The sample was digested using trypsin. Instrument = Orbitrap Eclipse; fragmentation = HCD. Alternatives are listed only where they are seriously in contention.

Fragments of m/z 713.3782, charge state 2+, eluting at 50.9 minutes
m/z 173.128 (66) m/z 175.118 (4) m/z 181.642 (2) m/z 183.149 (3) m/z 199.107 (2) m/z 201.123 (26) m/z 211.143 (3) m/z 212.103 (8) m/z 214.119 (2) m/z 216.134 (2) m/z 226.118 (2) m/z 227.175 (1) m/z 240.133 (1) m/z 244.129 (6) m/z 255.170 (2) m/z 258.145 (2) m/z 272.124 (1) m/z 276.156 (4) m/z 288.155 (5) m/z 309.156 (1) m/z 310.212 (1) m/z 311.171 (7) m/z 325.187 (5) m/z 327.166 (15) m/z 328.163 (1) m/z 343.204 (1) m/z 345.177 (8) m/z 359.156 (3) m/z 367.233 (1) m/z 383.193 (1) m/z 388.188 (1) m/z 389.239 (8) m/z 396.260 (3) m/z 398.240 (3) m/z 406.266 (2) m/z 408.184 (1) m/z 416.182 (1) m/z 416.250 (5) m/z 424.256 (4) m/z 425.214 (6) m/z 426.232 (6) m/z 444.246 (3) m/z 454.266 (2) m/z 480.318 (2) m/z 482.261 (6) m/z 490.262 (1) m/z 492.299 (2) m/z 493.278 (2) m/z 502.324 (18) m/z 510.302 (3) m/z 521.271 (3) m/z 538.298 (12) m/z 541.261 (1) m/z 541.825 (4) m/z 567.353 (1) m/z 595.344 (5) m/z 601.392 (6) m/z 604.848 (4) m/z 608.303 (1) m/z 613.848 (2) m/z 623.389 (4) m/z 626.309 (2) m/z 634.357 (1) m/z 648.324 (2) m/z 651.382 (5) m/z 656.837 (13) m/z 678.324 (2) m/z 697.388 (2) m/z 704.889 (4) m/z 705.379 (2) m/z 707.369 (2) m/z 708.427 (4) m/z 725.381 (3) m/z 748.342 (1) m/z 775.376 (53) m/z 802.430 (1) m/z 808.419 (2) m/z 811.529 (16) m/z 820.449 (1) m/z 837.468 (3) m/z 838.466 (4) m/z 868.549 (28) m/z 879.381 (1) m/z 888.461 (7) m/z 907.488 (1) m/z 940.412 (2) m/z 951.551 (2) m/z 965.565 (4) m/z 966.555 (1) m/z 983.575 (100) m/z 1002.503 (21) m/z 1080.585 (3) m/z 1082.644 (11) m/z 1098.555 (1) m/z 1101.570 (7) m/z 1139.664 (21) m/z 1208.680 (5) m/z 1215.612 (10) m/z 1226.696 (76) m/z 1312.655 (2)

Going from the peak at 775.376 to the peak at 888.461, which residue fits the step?
The gap amounts to 113.085; the matching residue is leucine or isoleucine (L/I) at residue mass 113.084.

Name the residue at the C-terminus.
Arginine, written R.

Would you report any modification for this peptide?
None.

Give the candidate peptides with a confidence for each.
#1 IPNVNIPGMLSDR	confident

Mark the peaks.
775.376 [y7] | 1002.503 [y9] | 656.837 [y12^2] | 538.298 [b5] | 1215.612 [y11] | 311.171 [internal PNV] | 1101.570 [y10] | 888.461 [y8] | 425.214 [internal PNVN] | 651.382 [b6] | 325.187 [b3] | 175.118 [y1] | 623.389 [a6] | 424.256 [b4] | 521.271 [b5-NH3] | 396.260 [a4] | 183.149 [a2] | 211.143 [b2] | 510.302 [a5] | 648.324 [y12-NH3^2] | 1312.655 [y12] | 678.324 [y6] | 328.163 [internal NVN] | 634.357 [b6-NH3] | 490.262 [y4] | 388.188 [y7^2]

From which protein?
Target of rapamycin complex 1 subunit KOG1 (KOG1, P38873), residues 335 to 347.

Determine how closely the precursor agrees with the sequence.
Theoretical m/z 713.3796; mass error -1.9 ppm.

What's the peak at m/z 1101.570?
Identity of m/z 1101.570: y10 - the last 10 residues (VNIPGMLSDR), charge 1+.